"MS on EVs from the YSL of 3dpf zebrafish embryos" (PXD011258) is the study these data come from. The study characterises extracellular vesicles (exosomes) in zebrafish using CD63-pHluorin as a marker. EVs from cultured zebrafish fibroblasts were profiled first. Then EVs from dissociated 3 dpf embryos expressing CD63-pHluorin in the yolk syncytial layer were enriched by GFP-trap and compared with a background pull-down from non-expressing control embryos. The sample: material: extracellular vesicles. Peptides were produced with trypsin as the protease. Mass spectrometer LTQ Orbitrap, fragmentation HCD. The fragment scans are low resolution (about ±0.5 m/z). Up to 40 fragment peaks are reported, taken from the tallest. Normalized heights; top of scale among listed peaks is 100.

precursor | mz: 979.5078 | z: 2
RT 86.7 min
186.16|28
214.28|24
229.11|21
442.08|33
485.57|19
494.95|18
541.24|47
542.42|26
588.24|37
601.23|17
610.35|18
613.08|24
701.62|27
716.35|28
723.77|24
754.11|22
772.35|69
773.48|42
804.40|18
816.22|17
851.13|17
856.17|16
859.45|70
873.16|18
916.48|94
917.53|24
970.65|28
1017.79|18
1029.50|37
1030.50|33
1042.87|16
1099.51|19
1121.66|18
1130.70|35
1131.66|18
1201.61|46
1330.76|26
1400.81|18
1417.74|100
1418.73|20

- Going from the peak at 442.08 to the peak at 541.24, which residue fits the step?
  Taking the difference yields 99.16, in agreement with valine (V), residue mass 99.07.

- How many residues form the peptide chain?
  The peptide has 20 residues.

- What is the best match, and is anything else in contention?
  DIVNVSEATLGSPSPSSLGK
Estimated confidence: near certain

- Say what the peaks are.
  588.24 y6 | 772.35 y8 | 859.45 y9 | 916.48 y10 | 1029.50 y11 | 1130.70 y12 | 1201.61 y13 | 601.23 y13(2+) | 1330.76 y14 | 1417.74 y15 | 816.22 y17(2+) | 229.11 b2 | 442.08 b4 | 541.24 b5 | 1099.51 b11 | 186.16 y2-H2O | 610.35 b6-H2O | 970.65 parent-H2O(2+) | 773.48 y8+i | 917.53 y10+i | 1131.66 y12+i | 1418.73 y15+i

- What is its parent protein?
  Poly [ADP-ribose] polymerase (parp4, A0A8M6Z886), residues 361 to 380.